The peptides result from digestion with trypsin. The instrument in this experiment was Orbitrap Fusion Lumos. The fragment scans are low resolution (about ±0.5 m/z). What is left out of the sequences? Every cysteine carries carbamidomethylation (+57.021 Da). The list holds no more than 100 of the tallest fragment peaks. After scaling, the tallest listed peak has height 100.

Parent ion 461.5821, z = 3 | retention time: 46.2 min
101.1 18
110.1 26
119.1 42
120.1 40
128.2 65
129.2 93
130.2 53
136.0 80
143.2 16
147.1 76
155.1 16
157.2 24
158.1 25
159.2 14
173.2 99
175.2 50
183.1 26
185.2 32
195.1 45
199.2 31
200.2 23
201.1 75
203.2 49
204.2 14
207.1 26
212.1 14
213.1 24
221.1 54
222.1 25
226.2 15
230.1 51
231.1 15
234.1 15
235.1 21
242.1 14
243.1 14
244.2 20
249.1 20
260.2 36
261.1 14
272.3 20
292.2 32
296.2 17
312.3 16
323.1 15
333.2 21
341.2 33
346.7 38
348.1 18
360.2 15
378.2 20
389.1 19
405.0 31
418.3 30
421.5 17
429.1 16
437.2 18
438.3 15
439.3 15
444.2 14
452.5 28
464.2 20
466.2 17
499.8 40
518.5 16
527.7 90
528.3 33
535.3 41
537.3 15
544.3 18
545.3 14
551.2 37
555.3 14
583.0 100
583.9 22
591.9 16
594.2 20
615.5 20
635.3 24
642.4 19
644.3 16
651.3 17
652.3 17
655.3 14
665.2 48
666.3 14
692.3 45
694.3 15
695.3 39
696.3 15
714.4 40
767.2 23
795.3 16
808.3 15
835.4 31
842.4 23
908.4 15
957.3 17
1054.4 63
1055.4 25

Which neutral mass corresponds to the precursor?
The m/z less the proton mass (1.00728), all multiplied by 3, is 1381.724 Da.

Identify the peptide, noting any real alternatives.
VTQPDKYSGFLK - 99%

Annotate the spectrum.
173.2 -> a2; 527.7 -> y9²⁺; 136.0 -> immonium Y; 147.1 -> y1; 201.1 -> b2; 1054.4 -> y9; 714.4 -> y6; 551.2 -> y5; 260.2 -> y2; 1055.4 -> y9 M+1; 842.4 -> y7; 464.2 -> y4; 642.4 -> y11²⁺; 591.9 -> y10²⁺; 243.1 -> y2-NH3; 242.1 -> y2-H2O

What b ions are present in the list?
b2.

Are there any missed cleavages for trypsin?
Number missed: 1, directly after K6.

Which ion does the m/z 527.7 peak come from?
m/z 527.7 is due to y9²⁺, that is, the last 9 residues (PDKYSGFLK), charge 2+.

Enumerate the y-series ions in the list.
y1, y2, y4, y5, y6, y7, y9, y10 and y11.